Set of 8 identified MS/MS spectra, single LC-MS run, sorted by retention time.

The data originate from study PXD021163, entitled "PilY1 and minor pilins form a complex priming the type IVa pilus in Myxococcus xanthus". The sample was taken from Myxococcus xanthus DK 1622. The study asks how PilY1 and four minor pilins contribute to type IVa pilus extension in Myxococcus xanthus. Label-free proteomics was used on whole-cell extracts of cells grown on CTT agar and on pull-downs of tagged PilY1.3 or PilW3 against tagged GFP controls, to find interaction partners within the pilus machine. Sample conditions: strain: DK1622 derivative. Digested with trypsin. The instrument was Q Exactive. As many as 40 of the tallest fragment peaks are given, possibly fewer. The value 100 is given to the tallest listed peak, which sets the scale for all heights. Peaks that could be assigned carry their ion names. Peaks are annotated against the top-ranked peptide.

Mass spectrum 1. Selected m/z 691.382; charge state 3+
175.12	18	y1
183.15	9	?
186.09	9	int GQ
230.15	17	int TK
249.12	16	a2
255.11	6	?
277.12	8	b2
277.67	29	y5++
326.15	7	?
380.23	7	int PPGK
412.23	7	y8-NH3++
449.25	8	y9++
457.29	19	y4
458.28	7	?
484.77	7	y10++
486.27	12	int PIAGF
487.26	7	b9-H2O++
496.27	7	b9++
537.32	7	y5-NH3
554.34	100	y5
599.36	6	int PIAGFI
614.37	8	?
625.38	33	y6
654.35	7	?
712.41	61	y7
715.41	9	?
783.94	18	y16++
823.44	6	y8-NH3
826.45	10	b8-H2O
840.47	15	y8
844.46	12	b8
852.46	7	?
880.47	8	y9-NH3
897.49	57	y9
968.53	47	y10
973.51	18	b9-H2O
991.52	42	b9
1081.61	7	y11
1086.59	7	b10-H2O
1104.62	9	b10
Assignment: EFTKPIAGFIAGQSAPPGKR (99%)
Theoretical neutral mass: 2071.1215 Da
From protein: Succinate--CoA ligase [ADP-forming] subunit alpha (sucD, Q1D6I8)
Protein's organism: Myxococcus xanthus
Measured neutral mass: 2071.124 Da
Residues the ladder does not order: E1-F2, T3-K4, P5-G8, P17-K19

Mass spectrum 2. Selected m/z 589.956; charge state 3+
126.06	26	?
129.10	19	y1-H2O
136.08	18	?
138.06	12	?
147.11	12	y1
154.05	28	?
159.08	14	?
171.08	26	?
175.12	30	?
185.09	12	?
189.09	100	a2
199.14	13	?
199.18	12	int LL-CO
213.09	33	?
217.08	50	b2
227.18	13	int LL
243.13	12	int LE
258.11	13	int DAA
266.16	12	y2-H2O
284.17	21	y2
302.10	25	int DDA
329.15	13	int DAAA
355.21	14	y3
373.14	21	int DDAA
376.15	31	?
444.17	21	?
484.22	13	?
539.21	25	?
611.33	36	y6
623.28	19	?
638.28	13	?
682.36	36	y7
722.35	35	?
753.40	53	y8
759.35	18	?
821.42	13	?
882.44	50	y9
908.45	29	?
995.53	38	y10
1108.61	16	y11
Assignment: SEDDAAALLEAAGAQAHK (99%)
Theoretical neutral mass: 1766.8435 Da
From protein: GNAT family N-acetyltransferase (MXAN_6093, Q1CZE5)
Protein's organism: Myxococcus xanthus
Measured neutral mass: 1766.846 Da
Residues the ladder does not order: S1-E2, D3-A7, G13-Q15
Probably mixed in: SALSVVSEMTR, 2+, precursor 590.31. Ions: b2 159.08; y1 175.12; y5 623.28; y6 722.35; y7 821.42; y8 908.45

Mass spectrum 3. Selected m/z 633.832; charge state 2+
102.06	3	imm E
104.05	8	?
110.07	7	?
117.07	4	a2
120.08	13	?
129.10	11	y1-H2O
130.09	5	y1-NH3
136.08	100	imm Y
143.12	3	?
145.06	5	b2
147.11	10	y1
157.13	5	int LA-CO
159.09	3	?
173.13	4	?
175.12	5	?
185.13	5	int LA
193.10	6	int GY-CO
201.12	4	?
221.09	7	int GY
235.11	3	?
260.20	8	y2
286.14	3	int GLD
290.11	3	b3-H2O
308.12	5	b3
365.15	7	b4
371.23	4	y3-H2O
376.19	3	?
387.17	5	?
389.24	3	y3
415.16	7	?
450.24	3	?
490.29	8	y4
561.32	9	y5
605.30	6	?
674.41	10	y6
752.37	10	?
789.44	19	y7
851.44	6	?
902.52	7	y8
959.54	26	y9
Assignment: SGYGLDLATELK (99%)
Theoretical neutral mass: 1265.6503 Da
From protein: Imidazolonepropionase (hutI, Q1D4A5)
Protein's organism: Myxococcus xanthus
Measured neutral mass: 1265.649 Da
Residues the ladder does not order: S1-G2

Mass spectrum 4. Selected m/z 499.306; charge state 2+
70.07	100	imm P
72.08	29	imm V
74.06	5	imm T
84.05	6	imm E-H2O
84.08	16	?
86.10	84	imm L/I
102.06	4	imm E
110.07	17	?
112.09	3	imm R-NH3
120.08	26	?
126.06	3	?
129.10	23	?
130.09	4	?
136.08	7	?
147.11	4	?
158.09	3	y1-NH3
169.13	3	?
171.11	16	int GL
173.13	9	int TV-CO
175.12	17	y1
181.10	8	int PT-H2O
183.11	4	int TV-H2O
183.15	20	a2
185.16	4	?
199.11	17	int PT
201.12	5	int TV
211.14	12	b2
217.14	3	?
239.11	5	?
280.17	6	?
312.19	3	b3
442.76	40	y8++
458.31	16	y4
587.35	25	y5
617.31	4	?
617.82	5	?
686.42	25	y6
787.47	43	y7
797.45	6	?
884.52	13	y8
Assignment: LPTVEGLLR (99%)
Theoretical neutral mass: 996.5968 Da
From protein: DNA helicase (MXAN_0520, Q1DEY4)
Protein's organism: Myxococcus xanthus
Measured neutral mass: 996.597 Da
Residues the ladder does not order: G6-L8

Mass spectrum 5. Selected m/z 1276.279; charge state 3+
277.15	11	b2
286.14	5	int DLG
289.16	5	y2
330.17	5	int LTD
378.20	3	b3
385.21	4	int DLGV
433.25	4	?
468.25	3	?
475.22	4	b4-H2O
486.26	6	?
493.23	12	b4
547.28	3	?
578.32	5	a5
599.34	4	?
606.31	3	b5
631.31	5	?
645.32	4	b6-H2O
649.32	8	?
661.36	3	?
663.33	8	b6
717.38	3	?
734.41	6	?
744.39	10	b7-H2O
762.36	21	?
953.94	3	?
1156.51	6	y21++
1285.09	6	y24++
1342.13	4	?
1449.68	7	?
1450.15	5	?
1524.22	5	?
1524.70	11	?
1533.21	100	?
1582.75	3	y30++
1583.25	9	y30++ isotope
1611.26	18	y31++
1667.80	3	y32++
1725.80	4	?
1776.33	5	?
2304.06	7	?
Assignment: YLTDLGVPASQLGTVGYGETRPVNSASSEDAWSENR (90%)
Theoretical neutral mass: 3825.8082 Da
From protein: OmpA family protein (MXAN_5152, Q1D218)
Protein's organism: Myxococcus xanthus
Measured neutral mass: 3825.815 Da
Residues the ladder does not order: Y1-L2, V7-L12, G13-V15, G16-E34, N35-R36

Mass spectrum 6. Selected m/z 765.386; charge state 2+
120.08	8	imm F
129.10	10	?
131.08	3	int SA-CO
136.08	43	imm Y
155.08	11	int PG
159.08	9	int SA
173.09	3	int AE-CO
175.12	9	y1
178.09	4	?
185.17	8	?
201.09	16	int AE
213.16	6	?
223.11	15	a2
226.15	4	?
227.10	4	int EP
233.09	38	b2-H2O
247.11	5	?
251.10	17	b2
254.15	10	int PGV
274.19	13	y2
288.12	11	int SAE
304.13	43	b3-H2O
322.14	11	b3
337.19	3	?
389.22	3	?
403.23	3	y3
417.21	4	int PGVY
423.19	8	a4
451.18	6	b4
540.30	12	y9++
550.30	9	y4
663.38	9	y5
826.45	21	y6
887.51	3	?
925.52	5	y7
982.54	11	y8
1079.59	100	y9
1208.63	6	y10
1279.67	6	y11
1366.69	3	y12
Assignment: YSAEPGVYLFEVR (99%)
Theoretical neutral mass: 1528.7562 Da
From protein: Uncharacterized protein (MXAN_4912, Q1D2Q4)
Protein's organism: Myxococcus xanthus
Measured neutral mass: 1528.757 Da
Residues the ladder does not order: none

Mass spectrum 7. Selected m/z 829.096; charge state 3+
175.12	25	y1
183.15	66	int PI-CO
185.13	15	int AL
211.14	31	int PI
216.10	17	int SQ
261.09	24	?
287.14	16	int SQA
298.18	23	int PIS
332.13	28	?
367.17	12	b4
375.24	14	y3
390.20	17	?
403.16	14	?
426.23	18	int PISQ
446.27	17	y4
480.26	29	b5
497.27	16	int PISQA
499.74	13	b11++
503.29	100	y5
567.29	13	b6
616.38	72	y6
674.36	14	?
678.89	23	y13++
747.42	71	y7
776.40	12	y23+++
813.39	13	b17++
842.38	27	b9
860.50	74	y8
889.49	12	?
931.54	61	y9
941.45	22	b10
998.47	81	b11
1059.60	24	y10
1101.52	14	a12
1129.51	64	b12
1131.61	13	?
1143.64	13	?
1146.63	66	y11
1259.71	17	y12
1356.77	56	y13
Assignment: ASAHLSSMGVGMPISQALMLGATVR (99%)
Theoretical neutral mass: 2484.2651 Da
From protein: PorV/PorQ family protein (MXAN_1424, Q1DCE2)
Protein's organism: Myxococcus xanthus
Measured neutral mass: 2484.266 Da
Residues the ladder does not order: A1-S2, A3-H4, S7-G9, T23-V24

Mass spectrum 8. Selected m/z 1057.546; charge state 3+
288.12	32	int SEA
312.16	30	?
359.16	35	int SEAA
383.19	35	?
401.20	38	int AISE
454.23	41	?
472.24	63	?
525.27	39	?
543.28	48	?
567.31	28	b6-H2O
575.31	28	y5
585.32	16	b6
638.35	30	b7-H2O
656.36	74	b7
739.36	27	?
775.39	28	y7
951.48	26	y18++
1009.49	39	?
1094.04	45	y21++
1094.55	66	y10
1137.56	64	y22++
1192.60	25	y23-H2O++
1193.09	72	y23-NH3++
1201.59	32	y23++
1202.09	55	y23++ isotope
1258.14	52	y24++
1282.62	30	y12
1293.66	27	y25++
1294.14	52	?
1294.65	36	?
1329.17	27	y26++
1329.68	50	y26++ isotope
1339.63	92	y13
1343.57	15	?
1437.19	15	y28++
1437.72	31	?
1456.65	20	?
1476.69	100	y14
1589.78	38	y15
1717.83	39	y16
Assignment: LAISEAAIQSGLDAIQIHGGMGYVAETGIER (99%)
Theoretical neutral mass: 3169.6078 Da
From protein: Acyl-CoA dehydrogenase (MXAN_4304, Q1D4E4)
Protein's organism: Myxococcus xanthus
Measured neutral mass: 3169.616 Da
Residues the ladder does not order: L1-I3, S4-E5, G11-D13, A14-I15, G20-M21, G22-V24, A25-E26, T27-R31